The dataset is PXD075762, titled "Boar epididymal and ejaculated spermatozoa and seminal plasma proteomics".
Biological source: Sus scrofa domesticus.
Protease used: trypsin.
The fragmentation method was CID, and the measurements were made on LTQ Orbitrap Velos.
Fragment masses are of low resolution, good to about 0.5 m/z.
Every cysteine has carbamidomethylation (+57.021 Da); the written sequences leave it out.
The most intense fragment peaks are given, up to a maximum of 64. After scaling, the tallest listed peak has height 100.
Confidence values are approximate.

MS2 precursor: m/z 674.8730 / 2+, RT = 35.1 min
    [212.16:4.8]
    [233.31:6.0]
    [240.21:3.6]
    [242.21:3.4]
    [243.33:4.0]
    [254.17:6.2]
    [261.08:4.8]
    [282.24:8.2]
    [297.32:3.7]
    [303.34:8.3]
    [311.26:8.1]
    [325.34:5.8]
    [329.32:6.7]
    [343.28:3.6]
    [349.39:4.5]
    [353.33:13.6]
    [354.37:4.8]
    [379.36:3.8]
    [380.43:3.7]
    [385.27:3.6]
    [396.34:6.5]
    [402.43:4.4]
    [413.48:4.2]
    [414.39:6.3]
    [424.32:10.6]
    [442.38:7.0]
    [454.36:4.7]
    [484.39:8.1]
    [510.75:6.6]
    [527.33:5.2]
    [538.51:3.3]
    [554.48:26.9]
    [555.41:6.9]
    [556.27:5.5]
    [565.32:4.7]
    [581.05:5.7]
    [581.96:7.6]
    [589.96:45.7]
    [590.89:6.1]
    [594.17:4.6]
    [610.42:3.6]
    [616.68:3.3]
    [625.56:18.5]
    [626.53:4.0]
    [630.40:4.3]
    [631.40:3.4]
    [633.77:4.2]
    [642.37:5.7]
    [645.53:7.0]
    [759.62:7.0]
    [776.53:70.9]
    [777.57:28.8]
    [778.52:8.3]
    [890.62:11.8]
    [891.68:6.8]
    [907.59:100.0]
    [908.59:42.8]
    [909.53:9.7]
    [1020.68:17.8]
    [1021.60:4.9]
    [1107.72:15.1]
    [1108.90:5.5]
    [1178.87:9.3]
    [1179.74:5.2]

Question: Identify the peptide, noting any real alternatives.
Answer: VAASIMNPYVKR
Certainty: 99%

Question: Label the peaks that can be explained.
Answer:
242.21	b3
303.34	y2
311.26	b4-H2O
329.32	b4
385.27	y3-NH3
402.43	y3
414.39	a5
424.32	b5-H2O
442.38	b5
454.36	y7^2
554.48	y9^2
565.32	y4
589.96	y10^2
625.56	y11^2
645.53	y5-NH3
776.53	y6
777.57	y6 13C
890.62	y7-NH3
891.68	y7-NH3 13C
907.59	y7
908.59	y7 13C
1020.68	y8
1021.60	y8 13C
1107.72	y9
1108.90	y9 13C
1178.87	y10
1179.74	y10 13C

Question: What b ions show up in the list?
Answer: b3, b4 and b5.

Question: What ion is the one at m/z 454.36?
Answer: At m/z 454.36 the ion is y7^2, which denotes the last 7 residues (MNPYVKR), charge 2+.

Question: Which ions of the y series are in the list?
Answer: y2, y3, y4, y6, y7, y8, y9, y10 and y11.